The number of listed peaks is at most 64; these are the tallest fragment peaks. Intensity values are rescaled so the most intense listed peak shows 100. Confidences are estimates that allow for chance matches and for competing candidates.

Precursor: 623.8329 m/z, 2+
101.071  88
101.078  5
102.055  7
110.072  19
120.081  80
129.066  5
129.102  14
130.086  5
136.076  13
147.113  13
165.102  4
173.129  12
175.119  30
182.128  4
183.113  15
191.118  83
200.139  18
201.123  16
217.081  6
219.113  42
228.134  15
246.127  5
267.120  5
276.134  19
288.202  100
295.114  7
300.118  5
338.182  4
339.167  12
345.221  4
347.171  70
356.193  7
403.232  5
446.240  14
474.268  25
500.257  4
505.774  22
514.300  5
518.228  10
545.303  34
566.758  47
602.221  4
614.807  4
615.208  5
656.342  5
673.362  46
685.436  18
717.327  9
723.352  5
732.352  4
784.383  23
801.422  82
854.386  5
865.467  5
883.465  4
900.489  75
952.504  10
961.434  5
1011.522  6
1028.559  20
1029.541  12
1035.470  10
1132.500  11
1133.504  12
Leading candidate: AFQVQQAADLR
Probability correct: 99%
Modifications: none | Calculated monoisotopic mass: 1245.6466 Da | Intensity explained: 70% | Bonds covered: 9 of 10 | Measured neutral mass: 1245.651 Da
Identified fragments: imm(Q) (101.07), imm(F) (120.08), y1 (175.12), a2 (191.12), int(QV-CO) (200.14), b2 (219.11), int(QV) (228.13), int(FQ) (276.13), y2 (288.20), b3 (347.17), int(QVQ) (356.19), y3 (403.23), b4 (446.24), y4 (474.27), y9-H2O^2+ (505.77), y5 (545.30), y6-NH3 (656.34), y6 (673.36), y7 (801.42), y8-NH3 (883.47), y8 (900.49), y9-NH3 (1011.52), y9 (1028.56)

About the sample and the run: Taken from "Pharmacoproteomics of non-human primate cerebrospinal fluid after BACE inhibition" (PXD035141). The sample analysed here came from Macaca mulatta. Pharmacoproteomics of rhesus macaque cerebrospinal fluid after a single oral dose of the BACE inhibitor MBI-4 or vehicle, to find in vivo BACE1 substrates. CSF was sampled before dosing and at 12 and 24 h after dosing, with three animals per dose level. Recorded for this sample: material: cerebrospinal fluid. Proteins were cut into peptides with trypsin. The instrument was Q Exactive, and the fragmentation method was HCD.